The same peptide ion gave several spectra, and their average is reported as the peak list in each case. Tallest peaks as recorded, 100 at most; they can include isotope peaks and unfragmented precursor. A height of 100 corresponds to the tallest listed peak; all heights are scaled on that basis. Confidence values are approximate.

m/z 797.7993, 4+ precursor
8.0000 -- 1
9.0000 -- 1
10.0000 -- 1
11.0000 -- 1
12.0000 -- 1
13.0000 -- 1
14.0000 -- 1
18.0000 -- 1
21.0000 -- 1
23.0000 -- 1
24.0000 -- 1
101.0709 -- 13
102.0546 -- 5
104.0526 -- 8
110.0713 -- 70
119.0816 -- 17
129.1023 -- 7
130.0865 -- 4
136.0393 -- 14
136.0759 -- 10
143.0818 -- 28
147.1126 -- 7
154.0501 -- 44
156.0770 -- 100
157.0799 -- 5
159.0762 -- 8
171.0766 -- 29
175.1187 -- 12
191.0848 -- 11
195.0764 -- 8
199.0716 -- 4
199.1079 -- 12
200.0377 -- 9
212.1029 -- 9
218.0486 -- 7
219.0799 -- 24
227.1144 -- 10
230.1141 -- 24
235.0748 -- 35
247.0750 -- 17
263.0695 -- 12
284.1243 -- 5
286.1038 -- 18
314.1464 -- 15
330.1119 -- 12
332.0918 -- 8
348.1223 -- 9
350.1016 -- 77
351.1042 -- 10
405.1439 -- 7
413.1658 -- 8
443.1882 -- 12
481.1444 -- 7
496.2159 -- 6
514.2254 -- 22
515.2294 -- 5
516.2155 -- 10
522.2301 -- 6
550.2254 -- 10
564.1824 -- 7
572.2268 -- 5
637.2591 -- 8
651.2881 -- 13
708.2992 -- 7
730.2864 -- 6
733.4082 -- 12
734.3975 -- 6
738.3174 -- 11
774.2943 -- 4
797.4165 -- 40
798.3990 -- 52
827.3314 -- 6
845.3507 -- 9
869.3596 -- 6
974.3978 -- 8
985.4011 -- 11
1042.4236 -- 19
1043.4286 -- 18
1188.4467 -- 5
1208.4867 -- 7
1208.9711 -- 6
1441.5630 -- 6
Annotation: 156.0770 y1 +H; 227.1144 y2 +A; 314.1464 y3 +S; 443.1882 y4 +E; 514.2254 y5 +A; 651.2881 y6 +H; 738.3174 y7 +S; 869.3596 y8 +M; 1188.4467 y11 +GM[+15.9949]D; 235.0748 b2 +SM[+15.9949]; 350.1016 b3 +D; 481.1444 b4 +M; 496.2159 y5-H2O; 1441.5630 y14-CH4SO; 171.0766 b2-CH4SO; 286.1038 b3-CH4SO; 332.0918 b3-H2O; 564.1824 b5-H2O; 159.0762 int(SA); 191.0848 int(MS-CO); 212.1029 int(TQ-H2O); 219.0799 int(MS); 230.1141 int(TQ); 247.0750 int(DM); 263.0695 int(M[+15.9949]D); 284.1243 int(PEG); 330.1119 int(DMT-H2O); 348.1223 int(DMT); 413.1658 int(PEGE); 550.2254 int(PEGEH); 637.2591 int(PEGEHS); 101.0709 immonium Q; 102.0546 immonium E; 104.0526 immonium M; 110.0713 immonium H; 157.0799 y1 isotope; 351.1042 b3 isotope; 515.2294 y5 isotope
ID: SM[+15.9949]DMTQPEGEHSAHEGMEGM[+15.9949]DMSHAESAH
Match confidence: likely, 70%
Alternatives: SM[+15.9949]DMTQPEGEHSAHEGM[+15.9949]EGMDMSHAESAH (long shot, 10%); SM[+15.9949]DMTQPEGEHSAHEGMEGMDM[+15.9949]SHAESAH (long shot, 10%)
Too few site-determining ions to place the modification firmly.
From protein: Cytochrome bo(3) ubiquinol oxidase subunit 2 (cyoA, P0ABJ1)

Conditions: Source organism: Escherichia coli. For these spectra the fragmentation method was HCD.